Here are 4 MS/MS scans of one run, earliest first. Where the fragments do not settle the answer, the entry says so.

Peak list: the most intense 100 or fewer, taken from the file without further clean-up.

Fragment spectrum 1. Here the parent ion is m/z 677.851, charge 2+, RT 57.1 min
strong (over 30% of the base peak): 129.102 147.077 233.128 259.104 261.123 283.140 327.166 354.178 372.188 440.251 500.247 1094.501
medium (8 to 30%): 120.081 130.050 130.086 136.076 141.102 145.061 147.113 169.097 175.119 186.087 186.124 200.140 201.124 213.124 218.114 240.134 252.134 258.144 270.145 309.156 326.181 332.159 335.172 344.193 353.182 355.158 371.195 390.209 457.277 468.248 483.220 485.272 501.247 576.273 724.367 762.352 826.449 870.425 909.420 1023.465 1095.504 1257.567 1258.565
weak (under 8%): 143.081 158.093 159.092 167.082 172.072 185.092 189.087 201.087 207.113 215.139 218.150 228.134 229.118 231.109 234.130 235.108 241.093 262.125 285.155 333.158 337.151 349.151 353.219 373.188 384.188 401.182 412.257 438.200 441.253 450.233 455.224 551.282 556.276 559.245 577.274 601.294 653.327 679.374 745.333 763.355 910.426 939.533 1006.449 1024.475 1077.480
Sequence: SGNLLPATTPANAQ
Certainty: 0.99
Bonds covered: 9 of 13 | Residues whose order the peaks leave open: S1-G2, P6-T8, P10-A11
Matched peaks:
  130.050 y1-NH3
  145.061 b2
  147.077 y1
  201.087 y2-NH3
  218.114 y2
  231.109 a3
  241.093 b3-H2O
  252.134 internal PAT-H2O
  259.104 b3
  270.145 internal PAT
  283.140 internal PAN
  285.155 internal GNL
  332.159 y3
  344.193 a4
  354.178 b4-H2O
  355.158 b4-NH3
  371.195 internal PATT
  372.188 b4
  373.188 b4 M+1
  384.188 internal TPAN
  457.277 a5
  468.248 b5-NH3
  483.220 y5-NH3
  485.272 b5
  500.247 y5
  501.247 y5 M+1
  601.294 y6
  870.425 y9

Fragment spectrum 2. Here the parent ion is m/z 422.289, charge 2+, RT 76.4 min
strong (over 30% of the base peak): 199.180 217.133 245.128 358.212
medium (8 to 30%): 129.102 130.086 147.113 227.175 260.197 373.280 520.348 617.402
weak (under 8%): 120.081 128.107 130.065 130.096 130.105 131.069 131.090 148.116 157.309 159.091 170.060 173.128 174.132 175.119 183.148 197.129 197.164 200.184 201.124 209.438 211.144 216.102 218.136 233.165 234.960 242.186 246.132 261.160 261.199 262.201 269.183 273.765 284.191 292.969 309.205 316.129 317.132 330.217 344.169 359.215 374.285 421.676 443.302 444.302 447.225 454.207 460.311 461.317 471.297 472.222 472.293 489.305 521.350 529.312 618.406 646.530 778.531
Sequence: IIPFLLK
Certainty: 0.80
Matched peaks:
  120.081 imm F
  129.102 y1-H2O
  130.086 y1-NH3
  147.113 y1
  148.116 y1 M+1
  183.148 internal IP-CO
  199.180 a2
  200.184 a2 M+1
  211.144 internal IP
  217.133 internal PF-CO
  218.136 internal PF-CO M+1
  227.175 b2
  233.165 internal FL-CO
  242.186 y2-H2O
  245.128 internal PF
  246.132 internal PF M+1
  260.197 y2
  261.160 internal FL
  261.199 y2 M+1
  262.201 y2 M+2
  309.205 y5^2
  358.212 internal IPF
  359.215 internal IPF M+1
  373.280 y3
  374.285 y3 M+1
  443.302 a4
  444.302 a4 M+1
  471.297 b4
  520.348 y4
  521.350 y4 M+1
  617.402 y5
  618.406 y5 M+1

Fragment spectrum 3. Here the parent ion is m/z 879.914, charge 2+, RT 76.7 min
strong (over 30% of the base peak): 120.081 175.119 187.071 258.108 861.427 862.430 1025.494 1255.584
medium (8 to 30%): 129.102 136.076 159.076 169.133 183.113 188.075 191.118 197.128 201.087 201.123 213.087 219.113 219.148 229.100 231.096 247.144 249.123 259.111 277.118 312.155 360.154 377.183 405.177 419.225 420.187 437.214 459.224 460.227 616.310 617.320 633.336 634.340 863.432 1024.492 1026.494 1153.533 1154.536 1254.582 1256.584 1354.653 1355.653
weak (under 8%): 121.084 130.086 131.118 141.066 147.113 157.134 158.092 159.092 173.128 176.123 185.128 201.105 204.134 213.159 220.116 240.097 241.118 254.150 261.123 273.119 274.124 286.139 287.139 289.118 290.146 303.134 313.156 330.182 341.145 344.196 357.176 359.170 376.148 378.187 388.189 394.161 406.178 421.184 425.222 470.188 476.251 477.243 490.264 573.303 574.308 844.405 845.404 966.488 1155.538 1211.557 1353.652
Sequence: no reliable match

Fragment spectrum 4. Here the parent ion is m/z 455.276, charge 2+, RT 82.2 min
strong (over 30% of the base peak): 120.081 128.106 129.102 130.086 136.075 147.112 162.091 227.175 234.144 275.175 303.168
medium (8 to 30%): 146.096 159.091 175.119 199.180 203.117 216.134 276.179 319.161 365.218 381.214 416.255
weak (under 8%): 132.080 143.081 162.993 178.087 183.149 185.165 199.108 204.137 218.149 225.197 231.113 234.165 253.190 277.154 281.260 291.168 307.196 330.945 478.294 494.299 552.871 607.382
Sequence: unidentified

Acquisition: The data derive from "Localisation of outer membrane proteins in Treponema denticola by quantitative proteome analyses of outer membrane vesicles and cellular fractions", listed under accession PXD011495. The sample was sourced from Treponema denticola ATCC 35405. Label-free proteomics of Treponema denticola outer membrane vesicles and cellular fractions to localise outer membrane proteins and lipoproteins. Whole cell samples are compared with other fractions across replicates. Conditions of this sample: strain: ATCC 35405. Protein digestion was performed with trypsin. Acquisition instrument: Q Exactive.